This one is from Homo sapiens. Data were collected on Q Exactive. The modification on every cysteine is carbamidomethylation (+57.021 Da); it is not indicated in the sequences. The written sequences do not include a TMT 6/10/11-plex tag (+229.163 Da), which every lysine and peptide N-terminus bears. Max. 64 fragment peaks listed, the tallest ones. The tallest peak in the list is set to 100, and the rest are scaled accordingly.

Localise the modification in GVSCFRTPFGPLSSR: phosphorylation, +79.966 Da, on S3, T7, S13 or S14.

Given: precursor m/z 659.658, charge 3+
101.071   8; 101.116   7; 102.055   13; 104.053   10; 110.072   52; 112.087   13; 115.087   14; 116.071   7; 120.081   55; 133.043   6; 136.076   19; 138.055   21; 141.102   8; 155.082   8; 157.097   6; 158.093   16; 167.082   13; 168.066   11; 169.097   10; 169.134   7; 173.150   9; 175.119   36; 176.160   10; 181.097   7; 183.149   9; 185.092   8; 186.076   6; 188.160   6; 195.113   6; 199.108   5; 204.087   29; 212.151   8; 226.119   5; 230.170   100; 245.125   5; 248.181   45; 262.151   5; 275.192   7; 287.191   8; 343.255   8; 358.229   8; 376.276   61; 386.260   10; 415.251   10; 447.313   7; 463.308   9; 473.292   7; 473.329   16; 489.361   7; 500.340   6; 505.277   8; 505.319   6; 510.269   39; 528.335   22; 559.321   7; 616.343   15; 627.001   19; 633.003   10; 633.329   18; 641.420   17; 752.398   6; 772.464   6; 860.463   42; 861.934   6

The peptide is GVSCFRT(ph)PFGPLSSR, with the modification on T7. The modification must be on T7, not on S3, to fit b3 at 473.292 and b4 at 633.329. There is a fit between y5 at 559.321, y6 at 616.343 and y8 at 860.463 and T7, and none between y5 at 559.321, y6 at 616.343 and y8 at 860.463 and S13. Compatible with y5 at 559.321, y6 at 616.343 and y8 at 860.463: T7. Not compatible: S14.

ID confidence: 0.99
Annotation:
Imm-R-17	112.087
Imm-F	120.081
Imm-C(cam)	133.043
y1-17	158.093
y1	175.119
intact tag	230.170
y2-17	245.125
y2	262.151
b1	287.191
b2	386.260
b3	473.292
b7-98^2	510.269
y5	559.321
y6	616.343
parent-98^3	627.001
b4	633.329
y8	860.463